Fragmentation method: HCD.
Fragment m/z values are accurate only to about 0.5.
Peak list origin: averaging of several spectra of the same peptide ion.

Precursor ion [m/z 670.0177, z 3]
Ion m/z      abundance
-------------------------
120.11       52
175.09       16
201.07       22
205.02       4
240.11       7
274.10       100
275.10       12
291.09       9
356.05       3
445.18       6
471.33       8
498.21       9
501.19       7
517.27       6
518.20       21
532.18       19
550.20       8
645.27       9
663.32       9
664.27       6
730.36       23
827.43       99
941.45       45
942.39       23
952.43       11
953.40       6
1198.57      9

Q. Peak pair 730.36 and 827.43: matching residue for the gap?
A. Subtraction gives 97.07, which matches the residue mass of proline (P) (97.05).

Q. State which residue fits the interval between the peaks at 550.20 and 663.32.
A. Delta = 113.12; match: leucine or isoleucine (L/I) (residue mass 113.08).

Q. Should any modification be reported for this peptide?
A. Negative.

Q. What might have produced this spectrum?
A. IDFSSIFGTVNPIVEDVR, 99%

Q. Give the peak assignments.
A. 175.09 y1, 274.10 y2, 518.20 y4, 730.36 y6, 827.43 y7, 941.45 y8, 471.33 y8++, 1198.57 y11, 550.20 b5, 663.32 b6, 501.19 y4-NH3, 445.18 b4-H2O, 532.18 b5-H2O, 645.27 b6-H2O, 201.07 a2, 120.11 immonium F, 942.39 y8 isotope

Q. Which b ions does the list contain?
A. b5 and b6.

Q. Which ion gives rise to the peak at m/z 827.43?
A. The peak at m/z 827.43 is assigned to y7, which represents the last 7 residues (PIVEDVR), charge 1+.

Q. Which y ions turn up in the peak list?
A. y1, y2, y4, y6, y7, y8 and y11.